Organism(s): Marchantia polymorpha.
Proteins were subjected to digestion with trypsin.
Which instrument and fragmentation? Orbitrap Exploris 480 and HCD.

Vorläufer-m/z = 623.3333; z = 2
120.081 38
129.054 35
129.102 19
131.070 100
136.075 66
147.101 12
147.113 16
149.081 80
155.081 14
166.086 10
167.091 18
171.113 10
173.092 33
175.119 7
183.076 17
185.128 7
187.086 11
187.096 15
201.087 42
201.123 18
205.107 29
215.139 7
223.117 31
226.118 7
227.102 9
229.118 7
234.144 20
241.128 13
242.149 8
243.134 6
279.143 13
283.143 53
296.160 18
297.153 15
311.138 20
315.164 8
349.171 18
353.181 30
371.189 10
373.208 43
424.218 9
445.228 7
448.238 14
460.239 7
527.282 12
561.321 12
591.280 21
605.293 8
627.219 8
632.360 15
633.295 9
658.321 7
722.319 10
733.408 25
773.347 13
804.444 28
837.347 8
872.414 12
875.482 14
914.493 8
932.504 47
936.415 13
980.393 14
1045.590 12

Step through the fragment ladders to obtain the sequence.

With m/z 623.3333 and charge 2+, the precursor has a neutral mass of 1244.652 Da.

y ions in order from the C-terminus, measured from water plus a proton (19.018):
y1 147.113: +128.095 = K
y2 234.144: +87.031 = S
y3 349.171: +115.027 = D
y4 448.238: +99.067 = V
y5 561.321: +113.083 = L/I
y6 632.360: +71.039 = A
y7 733.408: +101.048 = T
y8 804.444: +71.036 = A
y9 875.482: +71.038 = A
y10 932.504: +57.022 = G
y11 1045.590: +113.086 = L/I
Remaining mass between the last y ion and MH+: 200.07 = a gap (could be A + E, in either order)

b series, N-terminal residue first, counted from a proton (1.007):
b2 201.087: +200.080 = a gap (could be A + E, in either order)
b4 371.189: +170.102 = a gap (could be A + V, or G + L/I, in either order)

Partial sequence: <gap 200.080>LGAATALVDSK. Leu and Ile weigh the same, so both are written L.

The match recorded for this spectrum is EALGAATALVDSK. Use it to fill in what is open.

EA accounts for the 200.080 gap (calc. 200.080).
Peptide mass: 1244.661 Da (calculated).

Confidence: 90%
Explained peaks: 932.504 -> y10, 201.087 -> b2, 173.092 -> a2, 353.181 -> b4-H2O, 804.444 -> y8, 733.408 -> y7, 234.144 -> y2, 129.102 -> y1-H2O, 349.171 -> y3, 296.160 -> b3-H2O, 183.076 -> b2-H2O, 147.113 -> y1, 632.360 -> y6, 448.238 -> y4, 875.482 -> y9, 1045.590 -> y11, 561.321 -> y5, 371.189 -> b4, 424.218 -> b5-H2O, 914.493 -> y10-H2O, 242.149 -> ALG internal, 315.164 -> AATA internal